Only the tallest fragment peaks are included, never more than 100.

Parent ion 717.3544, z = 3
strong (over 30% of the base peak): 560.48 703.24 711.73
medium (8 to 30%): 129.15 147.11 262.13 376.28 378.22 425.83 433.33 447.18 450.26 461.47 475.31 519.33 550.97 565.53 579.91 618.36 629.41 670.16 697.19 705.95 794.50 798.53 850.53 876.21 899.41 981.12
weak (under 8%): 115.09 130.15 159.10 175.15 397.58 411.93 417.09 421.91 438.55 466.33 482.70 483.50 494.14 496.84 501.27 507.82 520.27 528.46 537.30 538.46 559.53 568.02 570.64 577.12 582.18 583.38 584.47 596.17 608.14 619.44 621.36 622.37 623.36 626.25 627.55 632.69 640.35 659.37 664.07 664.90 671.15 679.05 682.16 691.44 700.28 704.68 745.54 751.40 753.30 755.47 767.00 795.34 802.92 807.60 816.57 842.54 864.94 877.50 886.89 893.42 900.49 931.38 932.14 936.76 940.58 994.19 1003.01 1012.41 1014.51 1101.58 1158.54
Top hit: [Carbamyl]-VKEHQEVVGSDGSHVGTVDK, probability 65%
Interpreted peaks: 115.09: a1 | 129.15: y1-18 | 147.11: y1 | 262.13: y2 | 378.22: y7^2 | 447.18: b7^2 or y14-18^3 | 450.26: y9^2 | 501.27: y5-18 | 507.82: y10^2 | 519.33: y5 | 537.30: b4 | 579.91: y12^2 | 618.36: y6 | 619.44: y6 isotope | 626.25: b11^2 | 629.41: y13^2 | 670.16: y19^3 or y14-18^2 | 711.73: precursor-18^3 | 755.47: y7 | 767.00: b14^2 | 794.50: b6 | 795.34: b6 isotope | 798.53: y16-18^2 | 876.21: y17^2 | 893.42: b7 | 899.41: y9 | 900.49: y9 isotope | 940.58: y18^2 | 1014.51: y10 | 1101.58: y11 | 1158.54: y12

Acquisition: Species in the dataset: Rhizobium sp. Leaf68 and Sphingomonas sp. Leaf257. Proteins were subjected to digestion with trypsin. These are HCD spectra acquired on Orbitrap Fusion. Fragment masses are of low resolution, good to about 0.5 m/z.